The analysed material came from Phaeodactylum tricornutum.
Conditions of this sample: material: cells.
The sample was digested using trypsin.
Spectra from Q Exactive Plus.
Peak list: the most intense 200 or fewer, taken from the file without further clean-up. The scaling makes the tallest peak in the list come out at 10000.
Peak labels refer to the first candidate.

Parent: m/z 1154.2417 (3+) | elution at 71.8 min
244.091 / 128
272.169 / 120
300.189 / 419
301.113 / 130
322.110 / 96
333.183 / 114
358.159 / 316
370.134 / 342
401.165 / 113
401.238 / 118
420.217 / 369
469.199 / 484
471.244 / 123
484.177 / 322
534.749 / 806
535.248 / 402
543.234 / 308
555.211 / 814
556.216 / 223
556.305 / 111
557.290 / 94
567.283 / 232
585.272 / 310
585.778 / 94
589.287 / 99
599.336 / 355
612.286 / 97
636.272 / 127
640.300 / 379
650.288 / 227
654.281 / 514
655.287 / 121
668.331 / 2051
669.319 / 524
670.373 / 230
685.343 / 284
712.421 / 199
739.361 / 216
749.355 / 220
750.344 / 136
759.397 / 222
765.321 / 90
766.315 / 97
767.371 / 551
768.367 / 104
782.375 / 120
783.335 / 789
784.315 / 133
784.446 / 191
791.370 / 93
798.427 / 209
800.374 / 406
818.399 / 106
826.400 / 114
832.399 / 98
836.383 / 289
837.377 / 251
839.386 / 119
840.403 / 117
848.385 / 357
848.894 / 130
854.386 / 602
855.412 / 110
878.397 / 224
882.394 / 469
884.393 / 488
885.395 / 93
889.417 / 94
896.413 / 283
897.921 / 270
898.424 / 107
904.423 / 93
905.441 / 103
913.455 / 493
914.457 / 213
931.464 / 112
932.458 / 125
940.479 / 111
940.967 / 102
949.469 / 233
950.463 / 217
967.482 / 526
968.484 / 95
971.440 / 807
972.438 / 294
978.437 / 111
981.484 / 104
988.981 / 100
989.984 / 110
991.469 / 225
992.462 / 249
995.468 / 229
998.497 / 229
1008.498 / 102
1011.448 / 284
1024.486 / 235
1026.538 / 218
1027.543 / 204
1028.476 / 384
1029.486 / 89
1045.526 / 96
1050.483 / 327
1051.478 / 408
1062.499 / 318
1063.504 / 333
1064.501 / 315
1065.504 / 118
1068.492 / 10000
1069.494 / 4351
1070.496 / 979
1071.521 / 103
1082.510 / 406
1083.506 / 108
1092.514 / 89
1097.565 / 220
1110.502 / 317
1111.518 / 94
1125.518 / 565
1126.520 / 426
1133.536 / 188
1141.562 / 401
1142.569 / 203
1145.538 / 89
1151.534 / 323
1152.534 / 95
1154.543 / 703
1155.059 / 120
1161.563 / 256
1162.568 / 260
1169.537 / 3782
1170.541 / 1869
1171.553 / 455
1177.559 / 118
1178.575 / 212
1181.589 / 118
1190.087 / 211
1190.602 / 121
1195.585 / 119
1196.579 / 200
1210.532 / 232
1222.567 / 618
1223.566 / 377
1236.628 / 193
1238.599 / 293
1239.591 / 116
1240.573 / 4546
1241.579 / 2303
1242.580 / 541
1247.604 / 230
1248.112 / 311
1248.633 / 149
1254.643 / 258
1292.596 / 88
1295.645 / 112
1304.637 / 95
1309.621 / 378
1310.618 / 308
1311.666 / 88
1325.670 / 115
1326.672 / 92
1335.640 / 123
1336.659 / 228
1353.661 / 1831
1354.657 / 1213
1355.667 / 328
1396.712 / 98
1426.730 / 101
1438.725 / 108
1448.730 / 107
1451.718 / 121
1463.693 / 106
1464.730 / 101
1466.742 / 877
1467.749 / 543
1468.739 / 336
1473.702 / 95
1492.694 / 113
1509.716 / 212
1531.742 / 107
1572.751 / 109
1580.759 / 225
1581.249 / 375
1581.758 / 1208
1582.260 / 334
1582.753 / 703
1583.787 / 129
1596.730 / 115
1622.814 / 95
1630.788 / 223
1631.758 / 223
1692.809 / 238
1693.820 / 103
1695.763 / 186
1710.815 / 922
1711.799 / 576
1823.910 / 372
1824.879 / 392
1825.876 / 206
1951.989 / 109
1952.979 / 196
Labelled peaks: 244.091: internal DQ | 300.189: b3 | 333.183: y3 | 358.159: internal IED | 370.134: internal TDH(ox) | 401.165: internal PSTD | 401.238: b4 | 420.217: y4 | 469.199: internal VTDH(ox) | 471.244: internal IEDL | 484.177: internal TDH(ox)N | 534.749: y10^2+ | 535.248: y10^2+ 13C | 567.283: y5 | 585.272: y11^2+ | 585.778: y11^2+ 13C | 589.287: b11-18^2+ | 612.286: y12-17^2+ | 668.331: y6 | 669.319: b6 | 782.375: y15-18^2+ | 826.400: a8 | 836.383: b8-18 | 854.386: b8 | 884.393: y8 | 885.395: y8 13C | 931.464: b17-18^2+ | 940.479: b17^2+ | 949.469: b9-18 | 967.482: b9 | 968.484: b9 13C | 971.440: y9 | 972.438: y9 13C | 988.981: b18-18^2+ | 1045.526: b19-18^2+ | 1050.483: y10-18 | 1051.478: y10-17 | 1068.492: y10 | 1069.494: y10 13C | 1070.496: y10 13C2 | 1082.510: b10 | 1083.506: b10 13C | 1133.536: y21^2+ | 1151.534: y11-18 | 1152.534: y11-18 13C | 1169.537: y11 | 1170.541: y11 13C | 1171.553: y11 13C2 | 1177.559: b11-18 | 1178.575: b11-17 | 1181.589: y22-17^2+ | 1190.087: y22^2+ | 1195.585: b11 | 1222.567: y12-18 | 1223.566: y12-18 13C | 1236.628: b23-18^2+ | 1238.599: y23-18^2+ | 1240.573: y12 | 1241.579: y12 13C | 1242.580: y12 13C2 | 1247.604: y23^2+ | 1248.112: y23^2+ 13C | 1292.596: b12-18 | 1295.645: y24-17^2+ | 1335.640: y13-18 | 1353.661: y13 | 1354.657: y13 13C | 1355.667: y13 13C2 | 1396.712: y26^2+ | 1438.725: b27-18^2+ | 1448.730: y14-18 | 1464.730: y27-17^2+ | 1466.742: y14 | 1467.749: y14 13C | 1492.694: b14-17 | 1509.716: b14 | 1572.751: y29-17^2+ | 1581.758: y15 | 1582.753: y15 13C | 1630.788: y30^2+ | 1692.809: y16-18 | 1693.820: y16-18 13C | 1710.815: y16 | 1823.910: y17 | 1951.989: y18 | 1952.979: y18 13C
Ranked matches:
1. TVVTDH(ox)NAIDLDQAKIEDLLATPSTDTFSSAR	65%
Precursor neutral mass: 3459.703 Da